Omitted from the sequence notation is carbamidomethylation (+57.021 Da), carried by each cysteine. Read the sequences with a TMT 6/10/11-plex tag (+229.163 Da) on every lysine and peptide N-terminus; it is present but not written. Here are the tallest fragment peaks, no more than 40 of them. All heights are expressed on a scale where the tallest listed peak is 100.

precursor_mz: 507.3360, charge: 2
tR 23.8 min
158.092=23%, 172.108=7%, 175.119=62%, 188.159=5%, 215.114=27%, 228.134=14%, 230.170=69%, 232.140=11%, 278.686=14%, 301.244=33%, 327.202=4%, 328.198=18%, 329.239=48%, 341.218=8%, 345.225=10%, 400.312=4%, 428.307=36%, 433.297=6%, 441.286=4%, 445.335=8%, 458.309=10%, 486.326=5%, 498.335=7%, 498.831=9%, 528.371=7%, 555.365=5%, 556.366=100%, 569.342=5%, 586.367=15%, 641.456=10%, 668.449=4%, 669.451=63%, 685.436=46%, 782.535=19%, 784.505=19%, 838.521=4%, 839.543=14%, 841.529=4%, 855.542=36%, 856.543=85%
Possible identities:
  VVQILGR, secure, 99%
Formula: C43[13C]4H85N12[15N]O11
Calculated mass: 1012.6596 Da
Mass error: -2.1 ppm
Share of listed intensity explained: 74%
Backbone bonds with an ion: 6 of 6
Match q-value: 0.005
Neutral mass: 1012.657 Da
Stretches of unproven order: none
Peak labels: y1-NH3+ (158.092); y1+ (175.119); y2-NH3+ (215.114); internal VQ (228.134); tag ion (230.170); y2+ (232.140); a1+ (301.244); y3-NH3+ (328.198); b1+ (329.239); internal VQI (341.218); y3+ (345.225); a2+ (400.312); b2+ (428.307); y4-NH3+ (441.286); y4+ (458.309); prec-H2O++ (498.335); a3+ (528.371); b3+ (556.366); y5-NH3+ (569.342); y5+ (586.367); a4+ (641.456); b4+ (669.451); y6+ (685.436); b5+ (782.535)

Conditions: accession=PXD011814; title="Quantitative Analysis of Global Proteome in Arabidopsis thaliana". Organism of origin: Arabidopsis thaliana. Experimental condition: material: seedling. Digestion was done with trypsin. Instrument: Q Exactive, HCD.